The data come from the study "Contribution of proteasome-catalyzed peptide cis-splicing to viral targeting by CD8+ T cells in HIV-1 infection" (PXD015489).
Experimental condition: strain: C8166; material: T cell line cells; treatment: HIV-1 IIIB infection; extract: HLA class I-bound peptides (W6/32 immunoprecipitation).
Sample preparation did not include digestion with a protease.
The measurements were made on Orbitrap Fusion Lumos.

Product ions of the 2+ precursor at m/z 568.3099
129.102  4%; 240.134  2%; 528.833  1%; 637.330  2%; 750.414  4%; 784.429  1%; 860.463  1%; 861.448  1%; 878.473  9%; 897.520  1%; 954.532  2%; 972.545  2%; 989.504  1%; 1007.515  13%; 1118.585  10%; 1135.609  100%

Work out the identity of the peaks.
b2-H2O at 240.134; y5 at 637.330; y6 at 750.414; b6 at 784.429; y7-H2O at 860.463; y7-NH3 at 861.448; y7 at 878.473; b7 at 897.520; b8 at 954.532; y8-H2O at 989.504; y8 at 1007.515; precursor at 1135.609

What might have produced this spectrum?
KEQIERLGY
Posterior probability: 99%
Competing matches: n/a